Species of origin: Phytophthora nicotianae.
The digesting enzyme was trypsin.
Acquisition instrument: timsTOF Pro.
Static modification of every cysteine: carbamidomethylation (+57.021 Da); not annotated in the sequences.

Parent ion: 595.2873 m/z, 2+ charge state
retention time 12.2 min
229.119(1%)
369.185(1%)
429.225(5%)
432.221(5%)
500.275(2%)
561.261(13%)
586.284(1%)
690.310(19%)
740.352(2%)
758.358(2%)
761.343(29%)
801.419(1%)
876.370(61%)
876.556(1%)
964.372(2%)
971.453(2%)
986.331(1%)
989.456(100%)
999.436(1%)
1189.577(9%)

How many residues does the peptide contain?
Its length is 11 residues.

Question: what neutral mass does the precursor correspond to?
By the relation M = (m/z − 1.00728) × 2, M is 1188.560 Da.

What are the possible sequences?
TVIDAEEGEAR
Chance of being right: 0.99

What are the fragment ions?
432.22 = y(4), 561.26 = y(5), 690.31 = y(6), 761.34 = y(7), 876.37 = y(8), 989.46 = y(9), 500.28 = b(5), 758.36 = b(7), 971.45 = y(9)-18, 740.35 = b(7)-18, 586.28 = p-18^2+, 1189.58 = p, 229.12 = internal-ID